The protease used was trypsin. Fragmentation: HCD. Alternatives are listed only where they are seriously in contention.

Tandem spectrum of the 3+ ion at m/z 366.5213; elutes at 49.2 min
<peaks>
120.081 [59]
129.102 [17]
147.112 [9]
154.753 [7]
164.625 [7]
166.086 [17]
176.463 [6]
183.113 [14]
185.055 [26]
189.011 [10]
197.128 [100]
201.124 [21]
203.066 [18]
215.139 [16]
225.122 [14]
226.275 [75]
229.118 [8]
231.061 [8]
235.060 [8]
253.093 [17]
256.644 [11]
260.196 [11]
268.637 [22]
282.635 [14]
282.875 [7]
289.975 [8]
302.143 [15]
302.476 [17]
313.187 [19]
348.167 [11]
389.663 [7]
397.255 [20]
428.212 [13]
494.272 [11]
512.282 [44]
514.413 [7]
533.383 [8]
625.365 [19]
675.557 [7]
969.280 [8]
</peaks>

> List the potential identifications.
ELDDIDHLK
Probability: 99%

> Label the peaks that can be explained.
147.112: y1; 260.196: y2; 397.255: y3; 512.282: y4; 256.644: y4^2+; 625.365: y5; 313.187: y5^2+; 428.212: y7^2+; 129.102: y1-H2O; 494.272: y4-H2O; 225.122: b2-H2O; 215.139: a2

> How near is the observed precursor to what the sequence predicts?
We calculate m/z 366.5206, so the error is +1.8 ppm.